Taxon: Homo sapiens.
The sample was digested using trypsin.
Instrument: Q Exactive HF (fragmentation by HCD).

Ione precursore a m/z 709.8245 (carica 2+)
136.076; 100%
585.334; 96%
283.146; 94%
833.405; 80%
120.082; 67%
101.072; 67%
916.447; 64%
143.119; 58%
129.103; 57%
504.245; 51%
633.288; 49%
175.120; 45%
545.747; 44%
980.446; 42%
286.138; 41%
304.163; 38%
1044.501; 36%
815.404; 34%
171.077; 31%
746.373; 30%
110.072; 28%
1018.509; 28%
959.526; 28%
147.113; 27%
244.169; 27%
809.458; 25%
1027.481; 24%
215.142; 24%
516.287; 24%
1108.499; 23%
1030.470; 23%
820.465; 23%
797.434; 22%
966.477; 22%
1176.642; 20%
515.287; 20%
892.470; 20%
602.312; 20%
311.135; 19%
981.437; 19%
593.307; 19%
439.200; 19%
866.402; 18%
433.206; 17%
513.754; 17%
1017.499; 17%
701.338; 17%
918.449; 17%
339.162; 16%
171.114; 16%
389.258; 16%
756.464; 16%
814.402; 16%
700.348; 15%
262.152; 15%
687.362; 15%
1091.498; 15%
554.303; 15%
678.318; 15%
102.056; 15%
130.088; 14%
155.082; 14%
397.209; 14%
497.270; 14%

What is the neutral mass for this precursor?
Evaluating 2 × (m/z − 1.00728) gives 1417.634 Da.

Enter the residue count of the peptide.
Residues: 11.

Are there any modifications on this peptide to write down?
Yes. Modification list: oxidation on M4.

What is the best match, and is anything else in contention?
YFQM(+15.99)SLEAEER - very high

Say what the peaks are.
y1 175.12
y2 304.16
y3 433.21
y4 504.25
y5 633.29
y6 746.37
y7 833.41
y8 980.45
y9 1108.50
b3 439.20
y8-CH4SO 916.45
y9-CH4SO 1044.50
y9-H2O++ 545.75
a2 283.15
immonium Q 101.07
immonium E 102.06
immonium F 120.08
immonium Y 136.08

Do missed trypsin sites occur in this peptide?
Missed sites: 0.

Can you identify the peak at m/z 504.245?
You are looking at y4 at m/z 504.245, which corresponds to the last 4 residues (AEER), charge 1+.

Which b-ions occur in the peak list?
b3.